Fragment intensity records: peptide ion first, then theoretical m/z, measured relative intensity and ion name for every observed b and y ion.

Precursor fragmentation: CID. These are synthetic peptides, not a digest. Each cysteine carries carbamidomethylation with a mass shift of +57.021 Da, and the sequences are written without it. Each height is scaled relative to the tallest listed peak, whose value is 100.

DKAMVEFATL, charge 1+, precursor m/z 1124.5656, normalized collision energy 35
{993.471, 100} <b9>; {892.423, 93} <b8>; {821.386, 37} <b7>; {674.318, 21} <b6>;
{1009.539, 20} <y9>; {545.275, 15} <b5>; {679.366, 3} <y6>; {810.407, 2} <y7>;
{580.298, 2} <y5>; {446.207, 2} <b4>; {451.255, 1} <y4>; {881.444, 1} <y8>;
{315.166, 1} <b3>

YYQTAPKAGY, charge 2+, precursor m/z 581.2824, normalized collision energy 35
{535.287, 100} <y5>; {707.372, 51} <y7>; {627.277, 42} <b5>; {835.431, 26} <y8>;
{606.325, 23} <y6>; {455.193, 22} <b3>; {418.219, 18} <y8^2>; {327.134, 17} <b2>;
{556.240, 11} <b4>; {499.751, 6} <y9^2>; {490.745, 5} <b9^2>; {980.484, 4} <b9>;
{923.462, 4} <b8>; {438.235, 3} <y4>; {182.081, 2} <y1>; {239.103, 2} <y2>;
{268.147, 2} <y5^2>; {310.140, 1} <y3>; {998.494, 1} <y9>; {852.425, 1} <b7>;
{724.330, 1} <b6>; {303.666, 1} <y6^2>; {354.190, 1} <y7^2>; {462.235, 1} <b8^2>

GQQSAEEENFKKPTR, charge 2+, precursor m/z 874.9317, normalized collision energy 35
{373.219, 100} <y3>; {1376.644, 77} <b12>; {501.314, 71} <y4>; {718.362, 37} <y12^2>;
{890.521, 34} <y7>; {629.409, 28} <y5>; {1148.606, 27} <y9>; {1277.648, 21} <y10>;
{1019.563, 20} <y8>; {1248.549, 16} <b11>; {1435.718, 16} <y12>; {1120.454, 15} <b10>;
{776.478, 15} <y6>; {782.392, 12} <y13^2>; {674.846, 9} <y11^2>; {1348.686, 6} <y11>;
{730.300, 5} <b7>; {276.167, 3} <y2>; {639.328, 3} <y10^2>; {510.285, 2} <y8^2>

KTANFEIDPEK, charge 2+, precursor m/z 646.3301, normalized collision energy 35
{919.452, 100} <b8>; {373.208, 63} <y3>; {1163.558, 21} <y10>; {1145.547, 9} <b10>;
{1062.510, 8} <y9>; {730.362, 5} <y6>; {601.319, 5} <y5>; {804.425, 5} <b7>;
{877.430, 5} <y7>; {991.473, 4} <y8>; {488.235, 4} <y4>; {691.341, 3} <b6>;
{276.155, 1} <y2>; {562.298, 1} <b5>; {582.283, 1} <y10^2>; {230.150, 1} <b2>;
{415.230, 1} <b4>; {1016.505, 1} <b9>; {301.163, 1} <y5^2>; {301.187, 1} <b3>;
{460.230, 1} <b8^2>; {531.759, 1} <y9^2>; {573.277, 1} <b10^2>; {346.174, 1} <b6^2>

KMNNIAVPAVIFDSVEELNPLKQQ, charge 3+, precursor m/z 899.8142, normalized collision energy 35
{1212.154, 100} <b22^2>; {1276.183, 41} <b23^2>; {1148.106, 20} <b21^2>; {1043.038, 20} <b19^2>;
{986.016, 10} <b18^2>; {613.367, 8} <y5>; {771.418, 8} <b7>; {727.410, 5} <y6>;
{1098.579, 3} <y9>; {403.230, 3} <y3>; {275.135, 3} <y2>; {879.967, 3} <y15^2>;
{800.432, 2} <b15^2>; {929.474, 2} <b17^2>; {1091.564, 2} <b20^2>; {864.953, 2} <b16^2>;
{840.494, 2} <y7>; {1151.661, 2} <b11>; {672.350, 2} <b6>; {1038.576, 1} <b10>;
{1219.650, 1} <y22^2>; {750.898, 1} <b14^2>; {969.536, 1} <y8>; {868.471, 1} <b8>;
{386.213, 1} <b7^2>; {1013.546, 1} <y18^2>; {601.313, 1} <b5>; {939.508, 1} <b9>;
{1162.628, 1} <y21^2>; {964.012, 1} <y17^2>; {707.382, 1} <b13^2>; {1284.679, 1} <y11>;
{1105.607, 1} <y20^2>; {830.433, 1} <y14^2>; {1413.756, 1} <b13>; {1298.729, 1} <b12>;
{700.357, 1} <y12^2>; {915.486, 1} <y16^2>; {576.334, 1} <b11^2>; {649.868, 1} <b12^2>;
{1049.065, 1} <y19^2>; {1197.647, 1} <y10>; {642.843, 1} <y11^2>; {516.314, 1} <y4>;
{1399.706, 1} <y12>; {1971.026, 1} <b18>; {519.792, 1} <b10^2>; {599.327, 1} <y10^2>;
{470.258, 1} <b9^2>; {1599.856, 1} <b15>; {488.229, 1} <b4>; {1500.788, 1} <b14>;
{374.186, 1} <b3>; {485.272, 1} <y8^2>; {1728.899, 1} <b16>; {307.187, 1} <y5^2>;
{1546.775, 1} <y13>; {260.143, 1} <b2>; {1857.942, 1} <b17>; {301.160, 1} <b5^2>;
{1659.859, 1} <y14>; {364.208, 1} <y6^2>; {1927.017, 1} <y17>; {1829.964, 1} <y16>;
{1758.927, 1} <y15>